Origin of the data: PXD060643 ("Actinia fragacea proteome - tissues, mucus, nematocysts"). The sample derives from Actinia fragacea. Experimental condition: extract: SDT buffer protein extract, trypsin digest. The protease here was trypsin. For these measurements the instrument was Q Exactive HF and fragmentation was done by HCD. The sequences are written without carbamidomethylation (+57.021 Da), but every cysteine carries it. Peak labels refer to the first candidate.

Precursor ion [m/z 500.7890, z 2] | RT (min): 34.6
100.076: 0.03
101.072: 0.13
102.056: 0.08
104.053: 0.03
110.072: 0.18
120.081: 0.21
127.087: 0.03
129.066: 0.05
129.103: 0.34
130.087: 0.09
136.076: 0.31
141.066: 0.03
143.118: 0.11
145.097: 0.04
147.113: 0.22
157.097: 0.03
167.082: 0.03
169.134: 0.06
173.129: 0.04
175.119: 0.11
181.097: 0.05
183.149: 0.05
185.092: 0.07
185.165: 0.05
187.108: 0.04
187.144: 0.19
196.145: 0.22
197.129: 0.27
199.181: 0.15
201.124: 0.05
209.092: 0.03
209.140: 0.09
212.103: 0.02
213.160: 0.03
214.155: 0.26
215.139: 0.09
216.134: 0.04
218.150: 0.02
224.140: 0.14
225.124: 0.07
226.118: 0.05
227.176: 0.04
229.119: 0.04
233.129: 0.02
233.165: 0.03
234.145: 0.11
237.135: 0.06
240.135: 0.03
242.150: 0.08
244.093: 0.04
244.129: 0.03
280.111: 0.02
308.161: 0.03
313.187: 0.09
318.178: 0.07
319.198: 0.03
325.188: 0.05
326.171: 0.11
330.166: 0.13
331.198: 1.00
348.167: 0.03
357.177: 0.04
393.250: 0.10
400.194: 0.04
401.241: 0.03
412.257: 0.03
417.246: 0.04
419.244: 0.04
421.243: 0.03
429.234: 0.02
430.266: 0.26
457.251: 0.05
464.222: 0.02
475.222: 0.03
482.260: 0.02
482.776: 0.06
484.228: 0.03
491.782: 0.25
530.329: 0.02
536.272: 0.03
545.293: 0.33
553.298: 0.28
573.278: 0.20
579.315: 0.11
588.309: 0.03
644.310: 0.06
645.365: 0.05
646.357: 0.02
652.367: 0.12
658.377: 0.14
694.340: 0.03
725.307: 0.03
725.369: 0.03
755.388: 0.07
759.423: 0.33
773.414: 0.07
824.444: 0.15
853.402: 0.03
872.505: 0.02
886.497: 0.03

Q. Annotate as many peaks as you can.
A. 101.072: a(1), 129.103: y(1)-H2O, 130.087: y(1)-NH3, 147.113: y(1), 157.097: PS-CO internal, 167.082: PS-H2O internal, 169.134: VP-CO internal, 185.092: PS internal, 187.144: LT-CO internal, 197.129: VP internal, 201.124: ID-CO internal, 214.155: a(2), 215.139: LT internal, 216.134: y(2)-H2O, 224.140: b(2)-H2O, 225.124: b(2)-NH3, 229.119: ID internal, 234.145: y(2), 242.150: b(2), 313.187: y(3)-H2O, 325.188: b(3)-H2O, 326.171: b(3)-NH3, 330.166: TID internal, 331.198: y(3), 412.257: y(4)-H2O, 429.234: TIDV internal, 430.266: y(4), 491.782: p-H2O²⁺, 545.293: y(5), 553.298: b(5)-H2O, 652.367: b(6)-H2O, 658.377: y(6), 759.423: y(7), 872.505: y(8)

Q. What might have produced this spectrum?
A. QLTIDVPSK (99%)

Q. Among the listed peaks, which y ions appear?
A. y1, y2, y3, y4, y5, y6, y7 and y8.

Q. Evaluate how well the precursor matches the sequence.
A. The calculated value is m/z 500.7873, and the resulting error is +3.4 ppm.

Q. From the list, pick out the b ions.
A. b2.

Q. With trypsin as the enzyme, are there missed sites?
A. No, none.